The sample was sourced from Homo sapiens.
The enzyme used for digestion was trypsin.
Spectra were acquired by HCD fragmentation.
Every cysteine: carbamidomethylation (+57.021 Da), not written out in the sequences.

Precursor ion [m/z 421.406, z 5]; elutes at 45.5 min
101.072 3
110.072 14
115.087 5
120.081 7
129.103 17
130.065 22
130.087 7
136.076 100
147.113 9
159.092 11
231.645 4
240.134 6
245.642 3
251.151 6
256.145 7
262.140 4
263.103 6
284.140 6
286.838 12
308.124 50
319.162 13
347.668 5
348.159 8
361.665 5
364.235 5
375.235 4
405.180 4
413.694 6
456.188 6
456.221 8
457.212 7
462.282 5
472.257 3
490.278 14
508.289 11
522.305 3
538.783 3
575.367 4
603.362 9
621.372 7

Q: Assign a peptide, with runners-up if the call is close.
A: EKLHIPWGDNSNQQHGDK
Assignment confidence: confident, 99%

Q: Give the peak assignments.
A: 101.072: immonium Q, 110.072: immonium H, 129.103: y(1)-18, 130.087: y(1)-17, 147.113: y(1), 159.092: immonium W, 240.134: b(2)-18, 245.642: b(4)-18^2, 262.140: y(2), 319.162: y(3), 347.668: y(6)-18^2, 348.159: y(6)-17^2, 364.235: internal LHI, 405.180: y(7)-17^2, 413.694: y(7)^2, 456.188: internal PWGD, 456.221: y(4), 457.212: y(8)^2, 472.257: b(8)-18^2, 490.278: b(4)-18, 508.289: b(4), 538.783: b(9)^2, 603.362: b(5)-18, 621.372: b(5)

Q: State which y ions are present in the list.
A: y1, y2, y3, y4, y7 and y8.

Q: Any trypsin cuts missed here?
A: 1 in total, after K2.